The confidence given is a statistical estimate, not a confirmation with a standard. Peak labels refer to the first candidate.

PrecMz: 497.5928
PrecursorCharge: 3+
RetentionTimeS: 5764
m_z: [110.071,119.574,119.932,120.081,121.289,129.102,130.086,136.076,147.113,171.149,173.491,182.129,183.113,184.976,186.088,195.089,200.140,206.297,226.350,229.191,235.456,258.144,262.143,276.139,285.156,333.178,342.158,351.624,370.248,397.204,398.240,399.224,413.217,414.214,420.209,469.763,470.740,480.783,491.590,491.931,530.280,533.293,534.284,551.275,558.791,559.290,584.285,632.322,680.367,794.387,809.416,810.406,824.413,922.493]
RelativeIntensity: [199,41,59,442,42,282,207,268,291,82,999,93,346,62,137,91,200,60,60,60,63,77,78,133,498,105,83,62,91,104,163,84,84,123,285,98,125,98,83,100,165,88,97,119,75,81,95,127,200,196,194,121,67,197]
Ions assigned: imm. H = 110.071; imm. F = 120.081; y1-H2O = 129.102; y1-NH3 = 130.086; y1 = 147.113; internal-GH = 195.089; a2 = 200.140; y2-H2O = 258.144; b5-H2O²⁺ = 276.139; y3 = 333.178; internal-FGH = 342.158; b7-H2O²⁺ = 397.204; b4-H2O = 414.214; y4 = 420.209; b8-H2O²⁺ = 470.740; precursor-H2O³⁺ = 491.590; y9²⁺ = 530.280; y5 = 533.293; b5-H2O = 551.275; y10²⁺ = 558.791; y10²⁺ 13C = 559.290; y11²⁺ = 632.322; y6 = 680.367; b7-NH3 = 794.387; y7 = 809.416; y8 = 922.493
Suggested sequence: QVFGHLEFLSGEK (confidence 0.99)
Modifications: none
Chemical formula: C69H103N17O20
Monoisotopic mass: 1489.7565 Da
Error: +0.0 ppm
Matched intensity: 51%
Backbone bonds with an ion: 10 of 12
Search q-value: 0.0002
Protein match: Lysine-rich nucleolar protein 1 (KNOP1, Q1ED39)
Residues: 102-114
Organism: Homo sapiens
Precursor neutral mass: 1489.757 Da
Residues whose order the peaks leave open: Q1-V2, G11-E12

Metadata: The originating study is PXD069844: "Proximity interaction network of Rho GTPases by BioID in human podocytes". The sample is from Homo sapiens. The sample: material: immortalized podocytes, streptavidin pulldown; treatment: BioID bait Rac1; genotype: nucleotide-free mutant. The peptides result from digestion with trypsin. Instrument of acquisition: Orbitrap Fusion.